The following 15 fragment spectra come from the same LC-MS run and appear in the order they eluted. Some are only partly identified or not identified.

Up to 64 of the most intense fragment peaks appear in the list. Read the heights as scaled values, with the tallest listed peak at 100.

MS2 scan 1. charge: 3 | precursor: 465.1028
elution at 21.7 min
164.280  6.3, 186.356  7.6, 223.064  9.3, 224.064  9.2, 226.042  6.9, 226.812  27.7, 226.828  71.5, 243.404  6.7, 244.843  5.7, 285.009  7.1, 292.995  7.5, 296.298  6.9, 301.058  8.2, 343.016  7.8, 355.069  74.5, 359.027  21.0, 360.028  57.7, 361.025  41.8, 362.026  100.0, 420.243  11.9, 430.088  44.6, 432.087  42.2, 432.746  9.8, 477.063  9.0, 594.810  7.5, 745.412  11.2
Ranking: none found

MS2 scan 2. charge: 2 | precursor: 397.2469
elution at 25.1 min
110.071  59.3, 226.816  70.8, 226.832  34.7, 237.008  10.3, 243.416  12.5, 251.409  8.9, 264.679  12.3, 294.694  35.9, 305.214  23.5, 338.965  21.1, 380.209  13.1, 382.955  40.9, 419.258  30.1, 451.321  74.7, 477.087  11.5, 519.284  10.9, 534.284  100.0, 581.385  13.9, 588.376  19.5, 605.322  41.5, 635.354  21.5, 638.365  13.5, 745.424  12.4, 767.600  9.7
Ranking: unknown

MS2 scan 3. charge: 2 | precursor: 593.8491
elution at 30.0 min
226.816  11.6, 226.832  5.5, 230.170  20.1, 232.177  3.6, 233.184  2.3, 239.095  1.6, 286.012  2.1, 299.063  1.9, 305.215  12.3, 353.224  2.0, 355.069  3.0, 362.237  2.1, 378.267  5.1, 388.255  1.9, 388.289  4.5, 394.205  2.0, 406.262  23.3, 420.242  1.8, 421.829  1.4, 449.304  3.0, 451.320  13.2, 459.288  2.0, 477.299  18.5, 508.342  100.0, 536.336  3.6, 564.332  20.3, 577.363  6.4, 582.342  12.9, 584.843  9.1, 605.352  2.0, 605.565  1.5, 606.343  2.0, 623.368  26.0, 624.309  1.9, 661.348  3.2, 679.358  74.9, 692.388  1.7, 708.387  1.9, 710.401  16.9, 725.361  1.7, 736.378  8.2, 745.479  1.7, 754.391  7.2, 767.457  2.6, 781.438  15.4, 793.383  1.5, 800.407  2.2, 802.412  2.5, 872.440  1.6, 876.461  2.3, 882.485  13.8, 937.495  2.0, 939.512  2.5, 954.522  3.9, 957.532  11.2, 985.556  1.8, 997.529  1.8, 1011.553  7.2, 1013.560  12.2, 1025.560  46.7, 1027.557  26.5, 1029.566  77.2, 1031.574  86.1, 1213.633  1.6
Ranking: no peptide assigned

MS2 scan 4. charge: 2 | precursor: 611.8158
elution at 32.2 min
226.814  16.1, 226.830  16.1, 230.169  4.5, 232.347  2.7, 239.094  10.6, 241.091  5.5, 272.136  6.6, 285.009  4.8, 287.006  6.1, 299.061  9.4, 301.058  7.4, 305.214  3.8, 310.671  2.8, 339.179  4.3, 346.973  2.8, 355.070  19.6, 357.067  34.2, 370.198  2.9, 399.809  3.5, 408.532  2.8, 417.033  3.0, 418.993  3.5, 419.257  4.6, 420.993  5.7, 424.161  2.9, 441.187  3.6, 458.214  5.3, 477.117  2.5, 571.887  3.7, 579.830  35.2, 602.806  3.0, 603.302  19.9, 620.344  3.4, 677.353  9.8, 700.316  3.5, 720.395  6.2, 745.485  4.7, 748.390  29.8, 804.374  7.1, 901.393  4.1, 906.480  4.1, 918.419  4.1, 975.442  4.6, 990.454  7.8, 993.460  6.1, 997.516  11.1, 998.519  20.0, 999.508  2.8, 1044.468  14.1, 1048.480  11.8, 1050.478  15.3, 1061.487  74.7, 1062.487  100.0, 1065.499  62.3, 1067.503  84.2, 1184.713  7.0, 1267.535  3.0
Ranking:
#1 [+304.2071]-NSNGAWNR | 0.70
Interpreted peaks: 603.302 y5; 804.374 y7; 419.257 b1; 677.353 b4; 748.390 b5; 272.136 y2-NH3; 458.214 y3-NH3; 700.316 y6-NH3; 720.395 a5; 602.806 precursor-H2O++; 305.214 whole tag

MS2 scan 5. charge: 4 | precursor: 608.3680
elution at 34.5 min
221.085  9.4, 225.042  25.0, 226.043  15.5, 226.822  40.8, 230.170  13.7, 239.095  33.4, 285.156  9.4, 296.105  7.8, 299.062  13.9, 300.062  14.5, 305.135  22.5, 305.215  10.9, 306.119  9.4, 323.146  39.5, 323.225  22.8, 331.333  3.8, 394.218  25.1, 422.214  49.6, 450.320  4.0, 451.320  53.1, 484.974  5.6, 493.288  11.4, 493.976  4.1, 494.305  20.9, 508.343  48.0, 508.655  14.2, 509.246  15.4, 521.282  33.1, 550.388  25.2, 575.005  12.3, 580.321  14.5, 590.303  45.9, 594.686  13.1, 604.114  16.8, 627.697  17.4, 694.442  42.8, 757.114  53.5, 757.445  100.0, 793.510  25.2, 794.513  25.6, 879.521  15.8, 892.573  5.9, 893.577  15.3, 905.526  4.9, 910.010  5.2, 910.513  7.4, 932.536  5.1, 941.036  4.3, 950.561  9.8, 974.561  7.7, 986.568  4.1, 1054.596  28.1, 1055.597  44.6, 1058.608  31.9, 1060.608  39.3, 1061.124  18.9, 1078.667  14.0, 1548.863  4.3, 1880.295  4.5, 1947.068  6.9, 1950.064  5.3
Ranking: not identified

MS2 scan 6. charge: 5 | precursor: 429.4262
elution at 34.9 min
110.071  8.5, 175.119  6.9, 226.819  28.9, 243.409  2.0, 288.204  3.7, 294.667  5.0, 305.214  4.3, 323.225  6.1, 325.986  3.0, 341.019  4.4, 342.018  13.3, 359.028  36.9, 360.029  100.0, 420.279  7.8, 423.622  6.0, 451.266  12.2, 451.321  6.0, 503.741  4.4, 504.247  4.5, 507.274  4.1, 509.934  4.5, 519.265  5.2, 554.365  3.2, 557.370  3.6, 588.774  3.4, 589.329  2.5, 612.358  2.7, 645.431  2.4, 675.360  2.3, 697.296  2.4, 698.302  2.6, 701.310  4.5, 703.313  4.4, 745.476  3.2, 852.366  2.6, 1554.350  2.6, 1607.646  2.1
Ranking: unidentified

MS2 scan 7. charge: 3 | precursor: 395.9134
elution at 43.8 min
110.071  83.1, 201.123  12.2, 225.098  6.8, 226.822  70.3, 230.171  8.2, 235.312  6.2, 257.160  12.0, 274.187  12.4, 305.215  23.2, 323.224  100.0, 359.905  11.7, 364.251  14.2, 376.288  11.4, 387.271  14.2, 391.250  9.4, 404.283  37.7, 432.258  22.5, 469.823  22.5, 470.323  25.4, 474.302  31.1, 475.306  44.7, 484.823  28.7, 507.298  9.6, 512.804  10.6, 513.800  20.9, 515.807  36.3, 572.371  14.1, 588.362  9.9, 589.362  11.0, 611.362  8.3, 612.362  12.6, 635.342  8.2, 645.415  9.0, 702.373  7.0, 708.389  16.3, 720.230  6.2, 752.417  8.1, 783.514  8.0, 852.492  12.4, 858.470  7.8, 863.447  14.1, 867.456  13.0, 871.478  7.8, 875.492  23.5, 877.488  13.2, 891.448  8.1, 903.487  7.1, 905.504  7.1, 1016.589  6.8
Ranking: no reliable match

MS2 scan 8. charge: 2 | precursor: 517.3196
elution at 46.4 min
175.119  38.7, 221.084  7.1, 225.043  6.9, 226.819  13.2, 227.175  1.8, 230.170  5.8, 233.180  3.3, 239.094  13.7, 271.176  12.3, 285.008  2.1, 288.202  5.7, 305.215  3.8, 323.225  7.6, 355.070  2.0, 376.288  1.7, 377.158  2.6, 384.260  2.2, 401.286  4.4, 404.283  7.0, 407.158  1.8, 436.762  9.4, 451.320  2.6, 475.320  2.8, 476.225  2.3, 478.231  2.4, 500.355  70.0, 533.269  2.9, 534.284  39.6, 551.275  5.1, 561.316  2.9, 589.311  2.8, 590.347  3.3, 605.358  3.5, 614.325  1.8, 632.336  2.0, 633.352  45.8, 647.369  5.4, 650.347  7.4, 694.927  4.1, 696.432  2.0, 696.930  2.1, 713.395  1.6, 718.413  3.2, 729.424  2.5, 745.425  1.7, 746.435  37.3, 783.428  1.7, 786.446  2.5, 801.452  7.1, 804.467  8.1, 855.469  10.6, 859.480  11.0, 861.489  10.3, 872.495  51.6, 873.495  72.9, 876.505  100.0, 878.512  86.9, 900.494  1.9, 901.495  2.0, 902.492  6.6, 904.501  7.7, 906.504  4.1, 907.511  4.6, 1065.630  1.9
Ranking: unknown

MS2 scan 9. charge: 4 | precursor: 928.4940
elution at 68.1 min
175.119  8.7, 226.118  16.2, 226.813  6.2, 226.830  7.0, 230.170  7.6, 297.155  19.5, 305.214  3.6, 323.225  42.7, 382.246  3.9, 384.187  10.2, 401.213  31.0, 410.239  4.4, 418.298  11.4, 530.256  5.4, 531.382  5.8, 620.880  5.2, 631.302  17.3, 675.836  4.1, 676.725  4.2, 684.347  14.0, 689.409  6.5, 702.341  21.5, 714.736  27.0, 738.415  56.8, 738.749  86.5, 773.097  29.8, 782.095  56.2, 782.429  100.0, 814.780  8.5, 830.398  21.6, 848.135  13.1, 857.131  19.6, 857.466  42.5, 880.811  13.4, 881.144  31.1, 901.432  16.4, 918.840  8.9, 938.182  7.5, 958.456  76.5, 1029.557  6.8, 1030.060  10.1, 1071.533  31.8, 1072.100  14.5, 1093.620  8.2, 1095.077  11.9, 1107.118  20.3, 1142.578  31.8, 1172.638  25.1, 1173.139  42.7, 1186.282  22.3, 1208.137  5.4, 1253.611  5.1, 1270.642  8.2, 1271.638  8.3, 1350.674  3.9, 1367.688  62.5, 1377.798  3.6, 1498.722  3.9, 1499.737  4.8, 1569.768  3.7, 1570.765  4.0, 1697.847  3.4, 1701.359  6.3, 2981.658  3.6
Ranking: unknown

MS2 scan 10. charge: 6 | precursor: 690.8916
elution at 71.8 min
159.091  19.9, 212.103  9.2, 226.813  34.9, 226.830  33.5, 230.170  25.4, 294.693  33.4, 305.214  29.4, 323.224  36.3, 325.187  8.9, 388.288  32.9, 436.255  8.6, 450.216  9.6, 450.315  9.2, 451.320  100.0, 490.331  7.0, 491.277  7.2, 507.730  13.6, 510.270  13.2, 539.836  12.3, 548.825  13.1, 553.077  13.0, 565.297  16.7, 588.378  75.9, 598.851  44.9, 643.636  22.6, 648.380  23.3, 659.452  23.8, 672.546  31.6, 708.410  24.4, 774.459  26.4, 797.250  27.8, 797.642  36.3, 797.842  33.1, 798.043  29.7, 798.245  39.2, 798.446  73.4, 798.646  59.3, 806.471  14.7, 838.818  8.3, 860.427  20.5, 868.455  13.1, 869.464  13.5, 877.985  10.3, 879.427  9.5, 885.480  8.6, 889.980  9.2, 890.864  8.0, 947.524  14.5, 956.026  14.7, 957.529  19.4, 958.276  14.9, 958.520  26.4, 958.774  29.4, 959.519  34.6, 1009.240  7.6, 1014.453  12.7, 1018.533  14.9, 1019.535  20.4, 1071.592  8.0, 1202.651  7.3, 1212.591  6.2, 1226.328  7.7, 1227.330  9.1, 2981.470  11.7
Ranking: not identified

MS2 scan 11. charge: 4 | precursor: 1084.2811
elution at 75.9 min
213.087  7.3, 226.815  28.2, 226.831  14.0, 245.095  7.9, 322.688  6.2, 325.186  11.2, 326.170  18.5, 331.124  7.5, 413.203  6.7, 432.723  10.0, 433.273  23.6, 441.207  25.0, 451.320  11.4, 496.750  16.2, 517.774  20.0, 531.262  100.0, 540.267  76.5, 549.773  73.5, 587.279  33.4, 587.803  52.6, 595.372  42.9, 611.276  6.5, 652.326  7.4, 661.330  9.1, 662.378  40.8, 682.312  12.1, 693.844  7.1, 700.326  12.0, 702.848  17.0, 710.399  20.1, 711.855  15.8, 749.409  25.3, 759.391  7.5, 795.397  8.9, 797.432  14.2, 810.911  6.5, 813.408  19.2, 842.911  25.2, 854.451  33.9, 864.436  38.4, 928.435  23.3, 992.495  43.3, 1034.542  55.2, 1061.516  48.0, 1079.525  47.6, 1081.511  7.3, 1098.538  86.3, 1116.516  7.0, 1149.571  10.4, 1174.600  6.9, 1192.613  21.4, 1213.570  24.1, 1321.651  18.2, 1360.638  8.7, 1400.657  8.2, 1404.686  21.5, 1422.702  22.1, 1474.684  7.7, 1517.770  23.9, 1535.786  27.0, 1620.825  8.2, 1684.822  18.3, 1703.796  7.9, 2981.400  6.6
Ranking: no confident match

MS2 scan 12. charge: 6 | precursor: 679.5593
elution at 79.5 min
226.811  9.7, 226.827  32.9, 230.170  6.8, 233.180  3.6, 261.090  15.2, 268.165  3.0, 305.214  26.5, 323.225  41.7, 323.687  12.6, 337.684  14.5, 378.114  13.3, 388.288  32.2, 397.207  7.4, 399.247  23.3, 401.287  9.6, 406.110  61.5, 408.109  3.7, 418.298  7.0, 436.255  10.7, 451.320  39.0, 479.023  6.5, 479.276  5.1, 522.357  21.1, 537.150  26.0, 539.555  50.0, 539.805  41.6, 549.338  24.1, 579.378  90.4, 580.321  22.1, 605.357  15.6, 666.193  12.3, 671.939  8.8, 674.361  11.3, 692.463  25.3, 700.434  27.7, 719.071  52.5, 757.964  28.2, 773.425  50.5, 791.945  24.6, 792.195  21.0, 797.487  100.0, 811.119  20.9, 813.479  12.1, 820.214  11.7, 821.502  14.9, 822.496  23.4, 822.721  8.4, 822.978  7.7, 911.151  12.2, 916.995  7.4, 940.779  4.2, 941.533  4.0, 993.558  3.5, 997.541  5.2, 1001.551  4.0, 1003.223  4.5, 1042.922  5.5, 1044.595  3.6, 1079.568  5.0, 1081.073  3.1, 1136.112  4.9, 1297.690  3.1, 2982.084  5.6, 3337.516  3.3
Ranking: none found

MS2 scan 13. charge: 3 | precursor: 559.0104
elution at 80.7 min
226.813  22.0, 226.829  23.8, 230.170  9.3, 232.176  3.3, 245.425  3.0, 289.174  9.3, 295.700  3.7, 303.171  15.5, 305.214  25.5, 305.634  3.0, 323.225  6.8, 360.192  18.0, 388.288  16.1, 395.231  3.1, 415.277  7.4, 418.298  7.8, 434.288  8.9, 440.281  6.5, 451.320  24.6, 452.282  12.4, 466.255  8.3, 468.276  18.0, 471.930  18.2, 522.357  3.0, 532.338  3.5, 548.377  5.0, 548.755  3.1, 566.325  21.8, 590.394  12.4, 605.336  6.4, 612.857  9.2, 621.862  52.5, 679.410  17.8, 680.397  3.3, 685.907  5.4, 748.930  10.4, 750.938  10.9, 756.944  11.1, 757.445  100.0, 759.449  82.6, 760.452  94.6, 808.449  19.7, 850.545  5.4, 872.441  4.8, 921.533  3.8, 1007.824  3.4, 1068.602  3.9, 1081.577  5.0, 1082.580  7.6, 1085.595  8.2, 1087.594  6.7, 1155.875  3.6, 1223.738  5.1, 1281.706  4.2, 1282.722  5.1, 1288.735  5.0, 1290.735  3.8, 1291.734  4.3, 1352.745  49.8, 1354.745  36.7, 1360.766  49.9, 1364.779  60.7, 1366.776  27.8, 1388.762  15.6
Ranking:
#1 [+304.2071]-FNLELFRK[+304.2071] | 0.90
Chemical formula: C67[13C]14H129N15[15N]4O18
Precursor error: -1.2 ppm
Bond coverage: 7 of 7
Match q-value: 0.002
Interpreted peaks: 451.320 y1; 434.288 y4++; 1223.738 y7; 452.282 b1; 566.325 b2; 679.410 b3; 808.449 b4; 921.533 b5; 1068.602 b6; 612.857 b7++; 590.394 y2-NH3; 295.700 y2-NH3++; 850.545 y4-NH3; 305.214 whole tag

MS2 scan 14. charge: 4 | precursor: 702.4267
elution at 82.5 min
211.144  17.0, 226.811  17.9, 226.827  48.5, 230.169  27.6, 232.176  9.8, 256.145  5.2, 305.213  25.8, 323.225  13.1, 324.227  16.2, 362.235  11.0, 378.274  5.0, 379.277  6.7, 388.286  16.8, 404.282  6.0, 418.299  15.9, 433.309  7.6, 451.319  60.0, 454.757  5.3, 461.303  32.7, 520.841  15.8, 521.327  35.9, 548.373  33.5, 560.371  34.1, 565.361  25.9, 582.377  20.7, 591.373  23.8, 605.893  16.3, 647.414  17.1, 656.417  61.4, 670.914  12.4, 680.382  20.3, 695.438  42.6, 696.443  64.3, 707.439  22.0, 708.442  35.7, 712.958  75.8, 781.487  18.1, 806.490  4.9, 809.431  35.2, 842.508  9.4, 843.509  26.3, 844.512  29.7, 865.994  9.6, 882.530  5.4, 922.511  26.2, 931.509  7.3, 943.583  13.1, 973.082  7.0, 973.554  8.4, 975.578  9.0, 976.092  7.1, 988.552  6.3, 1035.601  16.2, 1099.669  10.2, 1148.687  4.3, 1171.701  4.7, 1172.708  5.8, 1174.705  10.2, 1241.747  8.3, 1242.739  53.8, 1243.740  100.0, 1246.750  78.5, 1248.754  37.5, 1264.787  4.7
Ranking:
#1 [+304.2071]-K[+304.2071]VGFIGTLHPLLLEDNK[+304.2071] | 0.90
Chemical formula: C112[13C]21H219N25[15N]6O33
Precursor error: -5.7 ppm
Bond coverage: 12 of 16
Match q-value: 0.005
Interpreted peaks: 451.319 y1; 565.361 y2; 680.382 y3; 809.431 y4; 922.511 y5; 1035.601 y6; 1148.687 y7; 520.841 b4++; 605.893 b6++; 656.417 b7++; 712.958 b8++; 781.487 b9++; 521.327 b9+++; 591.373 b11+++; 433.309 y1-H2O; 647.414 b7-H2O++; 324.227 PLL internal; 305.213 whole tag
Probably mixed in: [+304.2071]-GVVFPFK[+304.2071] [z=2] - 461.303 b2; 560.371 b3; 695.438 y3; 707.439 b4; 842.508 y4

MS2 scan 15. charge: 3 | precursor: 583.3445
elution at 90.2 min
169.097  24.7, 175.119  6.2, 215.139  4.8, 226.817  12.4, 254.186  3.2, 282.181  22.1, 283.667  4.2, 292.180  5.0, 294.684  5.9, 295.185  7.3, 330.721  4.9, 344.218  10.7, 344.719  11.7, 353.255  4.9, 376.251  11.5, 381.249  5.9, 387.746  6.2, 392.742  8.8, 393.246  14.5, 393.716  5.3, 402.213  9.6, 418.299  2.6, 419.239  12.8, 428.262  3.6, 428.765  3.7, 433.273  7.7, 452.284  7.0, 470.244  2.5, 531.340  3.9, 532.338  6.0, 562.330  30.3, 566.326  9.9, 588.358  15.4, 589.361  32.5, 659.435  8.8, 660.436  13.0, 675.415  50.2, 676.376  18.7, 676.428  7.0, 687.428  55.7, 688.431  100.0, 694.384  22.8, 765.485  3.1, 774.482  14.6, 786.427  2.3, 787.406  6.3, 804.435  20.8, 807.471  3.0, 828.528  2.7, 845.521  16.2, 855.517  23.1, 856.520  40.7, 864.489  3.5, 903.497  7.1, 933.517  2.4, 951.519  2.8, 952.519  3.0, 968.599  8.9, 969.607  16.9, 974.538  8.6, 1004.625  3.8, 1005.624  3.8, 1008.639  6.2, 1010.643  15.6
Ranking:
#1 [+304.2071]-AWLVAVQSGLPFR | 0.99
Chemical formula: C77[13C]7H131N19[15N]2O19
Precursor error: +0.6 ppm
Bond coverage: 9 of 12
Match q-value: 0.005
Interpreted peaks: 175.119 y1; 419.239 y3; 676.376 y6; 804.435 y7; 903.497 y8; 974.538 y9; 376.251 b1; 562.330 b2; 675.415 b3; 774.482 b4; 845.521 b5; 402.213 y3-NH3; 786.427 y7-H2O; 787.406 y7-NH3; 393.716 y7-H2O++

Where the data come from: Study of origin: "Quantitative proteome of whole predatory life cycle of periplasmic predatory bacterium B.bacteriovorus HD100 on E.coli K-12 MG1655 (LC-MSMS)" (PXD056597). Sample from Bdellovibrio bacteriovorus HD100. Conditions of this sample: strain: HD100 and K-12 MG1655; material: cell pellet; genotype: wild type; medium: Ca/HEPES buffer. Cleavage enzyme: trypsin. The experiment used Orbitrap Fusion Lumos as its mass spectrometer.